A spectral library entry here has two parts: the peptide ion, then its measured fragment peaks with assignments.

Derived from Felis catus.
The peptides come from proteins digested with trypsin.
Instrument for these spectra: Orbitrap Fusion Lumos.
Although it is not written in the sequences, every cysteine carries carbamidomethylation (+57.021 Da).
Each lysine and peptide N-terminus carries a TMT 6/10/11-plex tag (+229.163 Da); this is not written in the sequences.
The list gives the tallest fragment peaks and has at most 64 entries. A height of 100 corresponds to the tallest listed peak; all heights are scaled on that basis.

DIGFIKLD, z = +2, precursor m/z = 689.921
102.055/6
110.071/16
120.080/20 = imm. F
136.075/32
159.091/7
173.149/8
175.118/18
197.128/6
230.169/75 = whole tag
248.180/14
273.212/7
288.203/6
345.196/61 = b1
376.274/28
425.742/10
430.285/14 = a2
458.279/17 = b2
475.342/6
515.301/20 = b3
552.861/12
566.859/63 = b6^2+
604.385/28 = y3
609.403/15
623.401/40 = b7^2+
632.404/8
634.372/12 = a4
662.369/38 = b4
673.397/12
674.398/16
680.915/9 = p-18^2+
717.467/17 = y4
747.460/7 = a5
761.369/8
774.361/32
775.454/23 = b5
785.439/7
788.520/9
801.450/12
864.535/7 = y5
874.454/6
887.439/11
903.543/7 = y6-18
921.558/23 = y6
960.494/6
964.512/6
965.519/24
970.475/13
971.484/14
976.582/10
977.593/25
988.490/18
989.495/20
991.781/6
1034.642/36 = y7
1062.681/6
1078.602/8
1079.607/9
1089.664/10
1090.675/12
1103.580/7
1149.665/15
1205.689/7
1222.704/66
1223.712/100
Confidence: almost certain

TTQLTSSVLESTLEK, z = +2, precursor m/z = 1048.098
102.504/8
107.637/8
110.075/8
116.149/10
124.851/10
124.997/10
131.292/11
149.370/13
165.757/12
166.384/13
230.170/100 = whole tag
254.139/14
283.392/16
326.424/15
331.216/43 = b1
376.275/62 = y1
432.265/27 = b2
432.671/16
505.317/18 = y2
514.298/20
538.846/18
558.881/18
560.324/60 = b3
618.401/18 = y3
670.398/29
673.408/31 = b4
748.344/17
775.455/23
861.489/24 = b6
862.410/29
942.440/18
949.517/26
1039.593/61 = p-17^2+
1095.309/20
1423.799/18
1900.907/22
Confidence: almost certain

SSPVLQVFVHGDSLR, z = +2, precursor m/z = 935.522
102.046/12
110.071/20 = imm. H
111.010/13
119.532/13
138.055/17
143.160/16
144.883/15
157.932/20
161.729/15
162.928/18
175.118/33 = y1
230.169/100 = whole tag
242.580/19
292.826/19
303.220/19
311.038/20
317.202/51 = b1
375.234/78 = y3
404.233/70 = b2
429.989/21
434.220/19
600.352/48 = b4
667.317/22 = y6-17
766.302/21
783.411/23 = y7
841.493/46 = b6
842.498/48 = b6 isotope
927.016/30
927.508/51
940.563/24 = b7
941.564/30
1029.544/27 = y9
1088.635/34
1187.708/46
1271.693/26
1332.973/22
1467.805/76
1554.850/38
1712.912/37
1716.908/49
Confidence: almost certain

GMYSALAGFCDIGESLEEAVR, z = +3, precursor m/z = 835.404
120.080/53 = imm. F
133.042/10 = imm. C(cam)
136.075/5 = imm. Y
175.118/25 = y1
177.101/6
201.123/5 = internal SL
230.169/13 = whole tag
258.090/11
258.108/7
274.186/7 = y2
276.064/24 = internal CD
303.213/6
330.128/17 = internal EEA
345.223/10 = y3
361.180/7
371.174/8
376.274/19
389.146/6 = internal CDI
399.150/7
418.232/8 = b2
423.132/8 = internal FCD
426.727/9
462.245/6
474.265/16 = y4
475.343/15
477.197/5
490.756/6
498.218/8
551.191/5
574.411/6
581.294/10 = b3
603.308/16 = y5
650.314/12 = b4-18
666.347/8
668.326/24 = b4
673.369/15
711.367/13 = a5
716.391/9 = y6
721.354/6 = b5-18
739.362/90 = b5
765.413/11
776.469/23
786.452/20
803.423/32 = y7
824.452/8 = a6
852.446/65 = b6
899.533/5
907.424/5
923.482/48 = b7
932.464/18 = y8
946.575/9
970.574/16
980.503/60 = b8
989.486/100 = y9
1064.560/11
1099.574/7 = a9
1102.568/26 = y10
1120.504/5
1127.571/15 = b9
1217.594/23 = y11
1245.690/6
1308.564/9
1377.625/21 = y12
1402.629/16 = b11
Confidence: almost certain

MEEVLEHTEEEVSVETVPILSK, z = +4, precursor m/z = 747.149
102.055/10 = imm. E
110.071/19 = imm. H
120.080/24
136.075/16
159.091/13
167.093/7
178.237/20
183.148/31 = internal PI-28
187.107/9 = internal VS
195.075/12
211.143/20 = internal PI
213.087/7
227.102/6
228.134/6
229.118/7 = internal EV
230.169/27 = whole tag
248.180/8
255.133/13
312.155/11
376.275/55 = y1
393.768/17 = y5^2+
463.307/46 = y2
473.324/8
539.338/9
549.274/10 = b7^2+
561.785/9
576.390/46 = y3
592.348/9
599.803/11 = b8^2+
610.373/7
628.342/12
640.797/11
664.323/15 = b9^2+
689.476/11 = y4
693.377/7
701.401/7
702.403/9
704.327/8
707.722/6
715.450/7
718.357/7 = b4
719.418/8
719.837/15 = b10-18^2+
728.844/36 = b10^2+
784.357/15 = b11-18^2+
786.526/100 = y5
792.859/10
793.364/88 = b11^2+
802.486/20
828.902/7
842.900/37 = b12^2+
877.410/82 = b13-18^2+
886.415/22 = b13^2+
926.942/18 = b14-18^2+
960.485/19 = b6
993.519/9
1020.564/10
1032.978/6
1041.983/17 = b16-18^2+
1054.469/8
1122.568/7
1183.033/6
1361.691/8
1586.911/8
Confidence: almost certain